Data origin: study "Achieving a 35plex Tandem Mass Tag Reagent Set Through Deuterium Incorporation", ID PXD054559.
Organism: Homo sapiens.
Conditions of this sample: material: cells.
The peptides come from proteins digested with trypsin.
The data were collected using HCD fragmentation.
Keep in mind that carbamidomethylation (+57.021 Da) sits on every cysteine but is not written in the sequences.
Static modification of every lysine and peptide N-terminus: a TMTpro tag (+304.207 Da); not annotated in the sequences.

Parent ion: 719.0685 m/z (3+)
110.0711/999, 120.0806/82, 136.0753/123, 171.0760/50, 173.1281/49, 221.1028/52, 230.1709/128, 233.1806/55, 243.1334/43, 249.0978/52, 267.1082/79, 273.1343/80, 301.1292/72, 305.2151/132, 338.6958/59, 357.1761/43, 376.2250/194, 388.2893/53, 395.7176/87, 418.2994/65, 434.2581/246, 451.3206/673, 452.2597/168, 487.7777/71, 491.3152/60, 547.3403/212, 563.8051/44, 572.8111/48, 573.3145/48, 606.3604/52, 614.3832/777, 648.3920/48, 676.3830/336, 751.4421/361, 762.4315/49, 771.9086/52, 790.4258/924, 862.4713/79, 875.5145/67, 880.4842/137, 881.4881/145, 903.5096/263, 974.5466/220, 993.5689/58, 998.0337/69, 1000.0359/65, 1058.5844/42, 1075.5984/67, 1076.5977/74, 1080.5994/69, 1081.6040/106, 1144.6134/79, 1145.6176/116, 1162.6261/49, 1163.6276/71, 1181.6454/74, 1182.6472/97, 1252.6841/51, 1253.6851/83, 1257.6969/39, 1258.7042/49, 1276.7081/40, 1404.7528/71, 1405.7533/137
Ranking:
- ELENLATSLEHYK | very high, 99%
Calculated monoisotopic mass: 2154.1818 Da
Error: +0.9 ppm
Matched intensity: 79%
Bond coverage: 12 of 12
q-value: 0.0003
Protein: KIF-binding protein (KIFBP, Q96EK5)
Observed mass: 2154.184 Da
Stretches of unproven order: none
Fragment matches: Imm-H (110.0711); b4 (790.4258); y2 (614.3832); y1 (451.3206); y3 (751.4421); b3 (676.3830); b5 (903.5096); b1 (434.2581); b6 (974.5466); b2 (547.3403); y3++ (376.2250); y4 iso1 (881.4881); y4 (880.4842); whole tag (305.2151); Imm-Y (136.0753); y7 iso1 (1182.6472); int HY-CO (273.1343); int EH (267.1082); b8-H2O (1144.6134); y4-H2O (862.4713); y7 (1181.6454); b7 iso1 (1076.5977); int HY (301.1292); y7-H2O (1163.6276); b10 (1404.7528); y6 (1080.5994); b7 (1075.5984); a5 (875.5145); y5 (993.5689); int EH-H2O (249.0978); y8 (1252.6841); b9-H2O iso1 (1258.7042); b8 (1162.6261); a4 (762.4315); a3 (648.3920); int LE (243.1334); int LEN (357.1761); b9-H2O (1257.6969)